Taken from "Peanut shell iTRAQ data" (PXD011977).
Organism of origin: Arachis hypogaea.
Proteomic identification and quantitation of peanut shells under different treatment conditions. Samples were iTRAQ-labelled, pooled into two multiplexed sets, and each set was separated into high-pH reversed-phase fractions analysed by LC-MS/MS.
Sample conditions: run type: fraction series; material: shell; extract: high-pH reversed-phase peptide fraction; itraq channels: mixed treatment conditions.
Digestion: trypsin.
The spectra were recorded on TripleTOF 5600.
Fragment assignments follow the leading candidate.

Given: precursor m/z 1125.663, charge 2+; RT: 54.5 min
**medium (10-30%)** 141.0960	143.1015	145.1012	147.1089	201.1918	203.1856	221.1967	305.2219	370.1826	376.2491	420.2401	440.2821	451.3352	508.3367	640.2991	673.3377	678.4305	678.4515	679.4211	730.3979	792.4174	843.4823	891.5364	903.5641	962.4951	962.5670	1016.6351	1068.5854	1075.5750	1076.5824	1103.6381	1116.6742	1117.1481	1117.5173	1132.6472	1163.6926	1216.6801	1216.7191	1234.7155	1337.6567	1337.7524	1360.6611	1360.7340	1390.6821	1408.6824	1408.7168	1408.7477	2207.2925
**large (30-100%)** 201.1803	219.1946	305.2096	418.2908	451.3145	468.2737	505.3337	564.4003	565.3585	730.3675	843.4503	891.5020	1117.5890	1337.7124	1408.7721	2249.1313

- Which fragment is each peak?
  418.2908 -> b1; 451.3145 -> y1; 505.3337 -> b2; 508.3367 -> y2; 565.3585 -> y3; 678.4515 -> y4; 903.5641 -> b6; 1016.6351 -> b7; 1116.6742 -> p-H2O²⁺; 1117.1481 -> p-NH3²⁺; 1216.6801 -> y9-H2O; 1216.7191 -> b9; 1234.7155 -> y9

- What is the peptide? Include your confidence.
  [+304.2054]-LSPSTLLAELNEIGGK[+304.2054] (99%)

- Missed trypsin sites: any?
  None.

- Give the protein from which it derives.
  argininosuccinate synthase (Ahy_B04g071220, A0A444ZK96), residues 322 to 337 (shared; other genes: 1).

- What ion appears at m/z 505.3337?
  It is b2 at m/z 505.3337: the first 2 residues (LS), charge 1+.

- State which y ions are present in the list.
  y1, y2, y3, y4 and y9.